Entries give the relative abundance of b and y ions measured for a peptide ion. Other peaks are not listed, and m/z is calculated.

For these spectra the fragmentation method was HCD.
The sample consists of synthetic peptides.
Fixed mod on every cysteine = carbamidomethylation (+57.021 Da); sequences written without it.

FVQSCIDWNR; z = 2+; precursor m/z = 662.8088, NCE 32
950.415  999 = y7+
1078.474  699 = y8+
590.268  490 = y4+
475.241  430 = y3+
863.383  350 = y6+
703.352  310 = y5+
247.144  260 = b2+
289.162  130 = y2+
175.119  120 = y1+
375.203  100 = b3+
1177.542  50 = y9+
539.740  40 = y8++
432.195  30 = y6++

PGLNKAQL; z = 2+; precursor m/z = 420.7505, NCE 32
155.081  999 = b2+
743.441  699 = y7+
382.208  679 = b4+
132.102  420 = y1+
573.336  350 = y5+
268.166  270 = b3+
459.293  270 = y4+
510.303  250 = b5+
581.341  230 = b6+
709.399  160 = b7+
686.420  140 = y6+
291.174  120 = b6++
355.203  90 = b7++
260.160  80 = y2+

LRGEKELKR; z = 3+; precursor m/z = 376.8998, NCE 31
416.298  999 = y3+
545.341  639 = y4+
456.257  599 = b4+
175.119  509 = y1+
303.214  480 = y2+
357.201  440 = b6++
584.352  440 = b5+
208.653  250 = y3++
430.253  110 = y7++
713.394  110 = b6+
337.221  100 = y5++
270.192  90 = b2+
413.743  90 = b7++
477.790  90 = b8++
508.304  70 = y8++
327.214  60 = b3+
273.174  40 = y4++
673.436  40 = y5+
292.679  30 = b5++
826.478  20 = b7+

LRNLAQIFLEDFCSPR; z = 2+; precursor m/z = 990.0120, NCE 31
666.303  999 = y5+
1313.721  809 = b11+
1170.525  180 = y9+
781.330  170 = y6+
1198.694  130 = b10+
272.172  110 = y2+
855.419  110 = y14++
1023.456  100 = y8+
175.119  60 = y1+
854.430  60 = b14++
1283.609  60 = y10+
1707.852  60 = b14+
270.192  50 = b2+
809.499  50 = b7+
910.372  50 = y7+
1482.705  50 = y12+
696.415  40 = b6+

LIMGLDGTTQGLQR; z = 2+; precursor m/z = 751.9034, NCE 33
975.485  999 = y9+
860.458  939 = y8+
1145.591  849 = y11+
1276.631  789 = y12+
227.175  739 = b2+
702.389  330 = y6+
473.283  260 = y4+
415.237  210 = b4+
1088.569  200 = y10+
175.119  160 = y1+
803.437  160 = y7+
601.342  150 = y5+
303.178  120 = y2+
638.819  80 = y12++
416.262  40 = y3+
358.216  30 = b3+
1389.715  30 = y13+
528.321  20 = b5+
544.788  20 = y10++
643.348  20 = b6+
573.299  10 = y11++

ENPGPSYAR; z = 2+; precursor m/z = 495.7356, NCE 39
650.326  999 = y6+
593.304  719 = y5+
747.378  689 = y7+
297.156  330 = y5++
496.251  240 = y4+
175.119  220 = y1+
374.193  220 = y7++
409.219  110 = y3+
244.093  100 = b2+
246.156  80 = y2+
325.666  20 = y6++

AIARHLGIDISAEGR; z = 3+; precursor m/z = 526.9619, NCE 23
474.275  999 = b9++
519.252  779 = y5+
697.879  440 = y13++
530.817  430 = b10++
747.363  430 = y7+
416.761  300 = b8++
632.336  280 = y6+
360.219  250 = b7++
432.220  200 = y4+
549.326  190 = b5+
574.333  170 = b11++
917.469  140 = y9+
331.708  110 = b6++
232.140  100 = y2+
719.431  100 = b7+
674.373  80 = b13++
947.542  80 = b9+
361.183  70 = y3+
515.780  70 = y10++
860.447  70 = y8+
185.128  50 = b2+
316.672  50 = y6++
832.515  50 = b8+
275.166  40 = b5++
609.851  30 = b12++
430.727  20 = y8++
584.309  10 = y11++

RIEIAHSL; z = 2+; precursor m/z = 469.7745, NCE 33
583.356  999 = b5+
110.071  799 = imm H
360.711  270 = b6++
404.227  260 = b7++
720.415  150 = b6+
219.134  140 = y2+
512.319  140 = b4+
399.235  120 = b3+
132.102  110 = y1+
356.193  40 = y3+
807.447  30 = b7+

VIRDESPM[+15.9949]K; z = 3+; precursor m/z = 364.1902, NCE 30
496.247  999 = y8++
391.201  553 = y3+
147.113  375 = y1+
439.705  357 = y7++
613.330  232 = b5+
294.148  178 = y2+
478.233  125 = y4+
196.104  107 = y3++
484.288  107 = b4+
700.362  89 = b6+
307.169  54 = b5++
213.160  36 = b2+
242.648  36 = b4++
239.620  18 = y4++
350.685  18 = b6++
722.303  18 = y6+

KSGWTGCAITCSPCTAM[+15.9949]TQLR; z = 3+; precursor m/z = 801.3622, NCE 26
547.260  999 = y9++
1093.513  869 = y9+
961.456  370 = b9+
848.372  300 = b8+
1309.566  280 = b12+
836.429  240 = y7+
735.382  200 = y6+
1180.545  200 = y10+
1062.504  190 = b10+
996.460  180 = y8+
531.755  120 = b10++
590.776  120 = y10++
664.345  120 = y5+
777.335  120 = b7+
517.309  100 = y4+
175.119  90 = y1+
1222.534  90 = b11+
1340.576  90 = y11+
1441.623  80 = y12+
416.262  70 = y3+
655.287  60 = b12++
459.235  50 = b4+
288.203  40 = y2+
721.315  40 = y12++
424.690  30 = b8++
498.734  30 = y8++
560.283  30 = b5+
670.791  30 = y11++

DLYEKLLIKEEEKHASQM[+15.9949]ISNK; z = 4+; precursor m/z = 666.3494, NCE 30
812.093  999 = y20+++
147.113  666 = y1+
757.739  533 = y19+++
229.118  466 = b2+
773.862  466 = y13++
837.909  400 = y14++
516.251  333 = y9++
714.724  333 = y18+++
762.403  333 = b6+
875.487  333 = b7+
580.298  266 = y10++
894.435  266 = y8+
261.156  200 = y2+
348.188  200 = y3+
558.942  200 = y14+++
672.026  200 = y17+++
709.341  200 = y12++
734.709  200 = b18+++
752.401  200 = b12++
823.398  200 = y7+
392.182  133 = b3+
461.272  133 = y4+
608.307  133 = y5+
614.000  133 = b15+++
634.331  133 = y16+++
801.414  133 = b20+++
816.448  133 = b13++
839.428  133 = b21+++
521.224  67 = b4+
644.819  67 = y11++
649.319  67 = b5+
772.403  67 = b19+++
1071.583  67 = y18++

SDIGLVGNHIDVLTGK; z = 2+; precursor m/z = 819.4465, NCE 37
373.172  999 = b4+
305.182  879 = y3+
204.134  769 = y2+
632.361  340 = y6+
486.256  320 = b5+
147.113  300 = y1+
1053.569  300 = y10+
203.066  280 = b2+
418.266  280 = y4+
316.150  240 = b3+
517.334  210 = y5+
745.445  170 = y7+
1121.559  170 = b11+
1152.637  160 = y11+
633.364  130 = y12++
882.504  120 = y8+
893.448  120 = b9+
576.822  100 = y11++
1220.627  100 = b12+
527.288  80 = y10++
661.875  70 = y13++
1322.743  70 = y13+
1006.532  60 = b10+
441.756  50 = y8++
585.324  40 = b6+
996.547  40 = y9+
1333.711  30 = b13+
498.777  20 = y9++
561.283  20 = b11++
642.346  20 = b7+
1265.721  20 = y12+

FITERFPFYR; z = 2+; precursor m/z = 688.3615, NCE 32
175.119  999 = y1+
443.240  683 = y6++
729.372  526 = y5+
582.303  486 = y4+
261.160  408 = b2+
1201.604  342 = b9+
1038.541  302 = b8+
647.351  263 = b5+
794.420  184 = b6+
558.285  145 = y8++
338.182  92 = y2+
362.207  92 = b3+
507.761  79 = y7++
614.827  79 = y9++
1115.563  66 = y8+
485.251  53 = y3+
446.240  39 = b7++

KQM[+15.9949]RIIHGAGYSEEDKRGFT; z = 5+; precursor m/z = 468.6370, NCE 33
534.751  999 = y9++
644.794  865 = y11++
120.066  767 = y1+
304.679  560 = y5++
308.513  524 = b7+++
362.193  402 = y6++
554.806  317 = b10++
608.352  305 = y5+
327.520  280 = b8+++
490.777  256 = b8++
462.266  244 = b7++
393.736  231 = b6++
480.257  219 = y4+
708.823  219 = y13++
616.283  207 = y10++
723.378  207 = y6+
426.714  195 = y7++
852.421  195 = y7+
491.235  183 = y8++
680.312  183 = y12++
636.338  122 = b11++
518.571  110 = y14+++
556.266  110 = y15+++
1068.496  97 = y9+
370.206  85 = b10+++
351.199  73 = b9+++
560.297  61 = b4+
679.854  61 = b12++
744.375  61 = b13++
981.464  61 = y8+
453.571  49 = b12+++
267.134  37 = y2+
337.194  37 = b5++
411.191  37 = y10+++
777.353  37 = y14++
280.652  24 = b4++